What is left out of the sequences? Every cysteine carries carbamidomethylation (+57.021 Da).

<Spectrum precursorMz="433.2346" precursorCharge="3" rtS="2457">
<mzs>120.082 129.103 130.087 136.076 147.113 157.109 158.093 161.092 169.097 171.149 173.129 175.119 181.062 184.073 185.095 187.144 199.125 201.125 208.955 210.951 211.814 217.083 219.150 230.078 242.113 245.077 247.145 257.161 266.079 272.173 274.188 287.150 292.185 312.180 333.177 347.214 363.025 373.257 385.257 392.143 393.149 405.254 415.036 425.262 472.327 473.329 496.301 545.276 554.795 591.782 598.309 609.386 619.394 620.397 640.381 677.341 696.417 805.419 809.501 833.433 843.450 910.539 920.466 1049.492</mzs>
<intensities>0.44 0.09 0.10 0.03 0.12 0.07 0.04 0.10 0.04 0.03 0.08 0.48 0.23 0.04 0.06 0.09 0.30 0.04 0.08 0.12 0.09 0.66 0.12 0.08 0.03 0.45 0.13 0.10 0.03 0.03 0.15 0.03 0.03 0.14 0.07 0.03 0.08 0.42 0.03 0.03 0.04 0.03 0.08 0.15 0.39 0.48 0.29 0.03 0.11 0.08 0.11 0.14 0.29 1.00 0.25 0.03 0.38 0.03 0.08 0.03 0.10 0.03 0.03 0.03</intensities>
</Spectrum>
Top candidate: NDGTTLSLALHR
Chance of being right: 99%
Modified residues: none; Precursor mass error: +2.6 ppm; Share of listed intensity explained: 20%; Backbone bonds with an ion: 8 of 11; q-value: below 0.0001; Measured neutral mass: 1296.682 Da; Order taken from the database: N1-D2, G3-T5
Labelled peaks: y1 at 175.119; y6 at 696.417; y4 at 496.301; y3 at 425.262; y5 at 609.386; y2 at 312.180; b2 at 230.078; y7 at 809.501; y1-H2O at 157.109; y1-NH3 at 158.093; y7++ at 405.254
Apparently also in the isolation window: DEFVVVR (2+, m/z 432.24): b2 at 245.077; y2 at 274.188; y3 at 373.257; b3 at 392.143; y4 at 472.327; y5 at 619.394

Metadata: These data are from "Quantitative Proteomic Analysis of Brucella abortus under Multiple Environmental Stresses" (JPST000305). Source species: Brucella abortus. Recorded for this sample: strain: 104-M; material: cells. The digest was prepared with trypsin. The mass spectrometer was Q Exactive.